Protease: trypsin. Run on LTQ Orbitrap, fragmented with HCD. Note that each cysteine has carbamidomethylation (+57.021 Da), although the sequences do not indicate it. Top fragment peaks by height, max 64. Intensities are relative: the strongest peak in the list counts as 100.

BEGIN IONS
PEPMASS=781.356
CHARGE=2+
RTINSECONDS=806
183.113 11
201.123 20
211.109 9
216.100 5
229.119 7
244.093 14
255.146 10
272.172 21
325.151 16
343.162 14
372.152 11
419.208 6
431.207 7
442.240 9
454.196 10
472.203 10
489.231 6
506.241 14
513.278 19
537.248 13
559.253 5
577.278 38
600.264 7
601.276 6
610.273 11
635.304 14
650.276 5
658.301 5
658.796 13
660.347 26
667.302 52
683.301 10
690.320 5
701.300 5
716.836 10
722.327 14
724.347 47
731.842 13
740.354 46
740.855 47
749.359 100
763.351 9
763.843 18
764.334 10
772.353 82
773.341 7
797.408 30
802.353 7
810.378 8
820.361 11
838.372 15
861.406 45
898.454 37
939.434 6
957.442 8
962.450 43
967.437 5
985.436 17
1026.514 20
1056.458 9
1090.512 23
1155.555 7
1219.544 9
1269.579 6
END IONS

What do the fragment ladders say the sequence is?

Precursor at m/z 781.356 and 2+, hence neutral mass 1560.697 Da.

For the y series, read from the C-terminus and start from water plus a proton (19.018):
y2 272.172: +253.154 = a mass that would fit P + R
y3 419.208: +147.036 = M(+15.99)
y4 506.241: +87.033 = S
y5 577.278: +71.037 = A
y6 724.347: +147.069 = F
y7 861.406: +137.059 = H
y8 962.450: +101.044 = T
y9 1090.512: +128.062 = Q
y10 1219.544: +129.032 = E
Last y ion to MH+: 342.16 = a mass that would fit R + W

b-ion ladder, read starting at the N-terminus, from a single proton (1.007):
b2 229.119: +228.112 = a mass that would fit D + L/I, or E + V, or M + P
b3 343.162: +114.043 = N
b4 472.203: +129.041 = E
b5 600.264: +128.061 = Q
b7 838.372: +238.108 = a mass that would fit H + T
b8 985.436: +147.064 = F

Combined: <228.112>NEQTHFASM[Oxidation]<253.154>. These steps give only the mass of each gap.

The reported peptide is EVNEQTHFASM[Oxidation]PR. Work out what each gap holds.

EV accounts for the 228.112 gap (calc. 228.111).
PR accounts for the 253.154 gap (calc. 253.154).
Peptide mass: 1560.699 Da (calculated).

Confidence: 99%
Annotation: 201.123 a2+, 211.109 b2-H2O+, 216.100 int NE-CO, 229.119 b2+, 244.093 int NE, 255.146 y2-NH3+, 272.172 y2+, 325.151 b3-H2O+, 343.162 b3+, 372.152 int NEQ, 419.208 y3+, 431.207 y7++, 442.240 y4-CH4SO+, 454.196 b4-H2O+, 472.203 b4+, 506.241 y4+, 513.278 y5-CH4SO+, 537.248 y9-NH3++, 577.278 y5+, 600.264 b5+, 601.276 y10-H2O++, 635.304 y11-CH4SO++, 658.301 y11-H2O++, 658.796 y11-NH3++, 660.347 y6-CH4SO+, 667.302 y11++, 683.301 b6-H2O+, 716.836 y12++, 724.347 y6+, 749.359 precursor-CH4SO++, 772.353 precursor-H2O++, 797.408 y7-CH4SO+, 810.378 a7+, 820.361 b7-H2O+, 838.372 b7+, 861.406 y7+, 898.454 y8-CH4SO+, 957.442 a8+, 962.450 y8+, 967.437 b8-H2O+, 985.436 b8+, 1026.514 y9-CH4SO+, 1090.512 y9+, 1155.555 y10-CH4SO+, 1219.544 y10+